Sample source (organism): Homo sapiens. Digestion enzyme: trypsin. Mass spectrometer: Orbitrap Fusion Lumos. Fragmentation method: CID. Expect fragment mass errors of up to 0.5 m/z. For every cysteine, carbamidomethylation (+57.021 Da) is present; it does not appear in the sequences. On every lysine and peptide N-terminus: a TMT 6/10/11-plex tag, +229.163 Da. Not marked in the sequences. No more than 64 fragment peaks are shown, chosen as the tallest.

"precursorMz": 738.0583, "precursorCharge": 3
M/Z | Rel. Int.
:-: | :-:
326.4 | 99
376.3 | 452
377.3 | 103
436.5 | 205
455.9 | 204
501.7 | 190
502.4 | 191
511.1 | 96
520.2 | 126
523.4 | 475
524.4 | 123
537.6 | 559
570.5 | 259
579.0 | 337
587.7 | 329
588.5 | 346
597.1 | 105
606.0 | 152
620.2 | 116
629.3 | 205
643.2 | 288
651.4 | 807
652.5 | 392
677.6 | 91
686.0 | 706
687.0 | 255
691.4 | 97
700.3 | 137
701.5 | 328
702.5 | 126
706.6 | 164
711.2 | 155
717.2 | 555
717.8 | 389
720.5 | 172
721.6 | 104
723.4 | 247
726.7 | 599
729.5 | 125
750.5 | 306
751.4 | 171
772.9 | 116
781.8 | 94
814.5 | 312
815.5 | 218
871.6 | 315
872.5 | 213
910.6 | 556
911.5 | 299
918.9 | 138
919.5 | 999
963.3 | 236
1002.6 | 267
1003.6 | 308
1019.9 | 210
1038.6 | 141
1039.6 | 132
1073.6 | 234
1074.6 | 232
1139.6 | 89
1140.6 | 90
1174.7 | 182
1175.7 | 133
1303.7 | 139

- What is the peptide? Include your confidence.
  VGDTVLGMATQCVQM[+15.9949]K (prob. 0.99)

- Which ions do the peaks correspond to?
  651.4 (y3) | 537.6 (b9++) | 910.6 (y5) | 523.4 (y2) | 376.3 (y1) | 652.5 (y3 isotope) | 579.0 (b10-H2O++) | 587.7 (b10++) | 701.5 (b5) | 871.6 (b7) | 814.5 (b6) | 750.5 (y4) | 911.5 (y5 isotope) | 1002.6 (b8) | 570.5 (y7++) | 1073.6 (b9) | 872.5 (b7 isotope) | 455.9 (y5++) | 501.7 (b8++) | 1174.7 (b10) | 751.4 (y4 isotope) | 606.0 (y8++) | 1038.6 (y6) | 918.9 (b15++) | 1175.7 (b10 isotope) | 702.5 (b5 isotope) | 524.4 (y2 isotope) | 377.3 (y1 isotope) | 326.4 (y3++) | 1139.6 (y7)

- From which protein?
  Protein argonaute-2 (AGO2, Q9UKV8), residues 535 to 550.

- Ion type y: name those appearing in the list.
  y1, y2, y3, y4, y5, y6, y7 and y8.

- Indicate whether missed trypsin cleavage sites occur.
  There are none.

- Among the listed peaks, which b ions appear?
  b5, b6, b7, b8, b9, b10 and b15.